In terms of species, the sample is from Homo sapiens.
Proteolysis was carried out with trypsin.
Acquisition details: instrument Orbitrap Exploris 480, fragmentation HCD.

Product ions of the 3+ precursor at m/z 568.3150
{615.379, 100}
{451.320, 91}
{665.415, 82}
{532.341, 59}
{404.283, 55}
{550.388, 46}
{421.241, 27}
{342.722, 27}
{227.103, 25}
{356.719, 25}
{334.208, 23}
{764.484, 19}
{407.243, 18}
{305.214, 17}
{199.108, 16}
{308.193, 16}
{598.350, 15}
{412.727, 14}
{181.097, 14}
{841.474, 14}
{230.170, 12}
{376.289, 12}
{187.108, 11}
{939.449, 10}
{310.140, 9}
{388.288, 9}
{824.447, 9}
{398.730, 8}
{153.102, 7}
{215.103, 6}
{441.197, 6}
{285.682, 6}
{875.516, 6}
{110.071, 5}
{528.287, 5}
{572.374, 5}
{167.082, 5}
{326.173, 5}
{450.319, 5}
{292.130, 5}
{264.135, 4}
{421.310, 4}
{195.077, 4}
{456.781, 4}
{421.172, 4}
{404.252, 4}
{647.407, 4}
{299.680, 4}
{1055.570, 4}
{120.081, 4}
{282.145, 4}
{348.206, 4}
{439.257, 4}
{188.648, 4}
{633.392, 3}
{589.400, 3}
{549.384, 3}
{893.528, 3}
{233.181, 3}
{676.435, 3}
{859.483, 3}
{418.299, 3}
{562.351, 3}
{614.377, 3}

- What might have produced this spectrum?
  (tmtpro)-VQT(ph)PEVDVK(tmtpro) (99%)

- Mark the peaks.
  - y1, 451.320
- y2, 550.388
- y3, 665.415
- y4, 764.484
- y5, 893.528
- b1, 404.283
- b2, 532.341
- b5, 939.449
- y3-H2O, 647.407
- y5-H2O, 875.516
- b3-H3PO4, 615.379
- b5-H3PO4, 841.474
- b7-H3PO4, 1055.570
- a1, 376.289
- int. VD-CO, 187.108
- int. PE-CO, 199.108
- int. VD, 215.103
- int. PE, 227.103
- int. PEV, 326.173
- int. PEVD, 441.197
- intact tag, 305.214

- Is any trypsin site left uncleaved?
  Count: 0.